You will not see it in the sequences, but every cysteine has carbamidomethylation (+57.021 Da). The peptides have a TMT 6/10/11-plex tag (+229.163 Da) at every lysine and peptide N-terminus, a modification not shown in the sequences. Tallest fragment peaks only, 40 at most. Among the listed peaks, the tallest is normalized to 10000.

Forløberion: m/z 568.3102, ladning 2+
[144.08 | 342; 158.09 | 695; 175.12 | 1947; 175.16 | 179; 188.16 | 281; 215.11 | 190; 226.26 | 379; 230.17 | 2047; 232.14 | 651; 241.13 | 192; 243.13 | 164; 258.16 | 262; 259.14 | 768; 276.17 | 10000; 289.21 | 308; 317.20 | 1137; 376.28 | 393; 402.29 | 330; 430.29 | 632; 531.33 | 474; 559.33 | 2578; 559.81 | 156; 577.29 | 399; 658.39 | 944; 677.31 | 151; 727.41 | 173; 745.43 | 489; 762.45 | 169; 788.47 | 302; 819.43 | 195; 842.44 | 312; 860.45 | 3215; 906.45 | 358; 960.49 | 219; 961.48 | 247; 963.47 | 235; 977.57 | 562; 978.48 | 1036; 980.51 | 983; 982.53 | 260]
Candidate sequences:
- SLEVSDTR, probability 0.99
Mods: only the fixed ones
Chemical formula: C44[13C]4H83N12[15N]O18
Theoretical neutral mass: 1134.6084 Da
Error: -2.2 ppm
Explained intensity: 79%
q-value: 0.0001
Protein: Interleukin-1 receptor-associated kinase 4 (IRAK4, Q9NWZ3)
Position in protein: 157-164
Protein's organism: Homo sapiens
What each peak is:
158.09: y1-17
175.12: y1
230.17: intact tag
243.13: int LE
258.16: y2-18
259.14: y2-17
276.17: y2
289.21: a1
317.20: b1
402.29: a2
430.29: b2
531.33: a3
559.33: b3
577.29: y5
658.39: b4
727.41: b5-18
745.43: b5
819.43: y7
842.44: b6-18
860.45: b6

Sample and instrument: Origin (species): Homo sapiens. Conditions of this sample: strain: SaOS-2; material: osteosarcoma cells; tmt mix: MST4 overexpression and empty vector control, three replicates each. For digestion, trypsin was used. MS/MS on Orbitrap Fusion, fragmentation by HCD.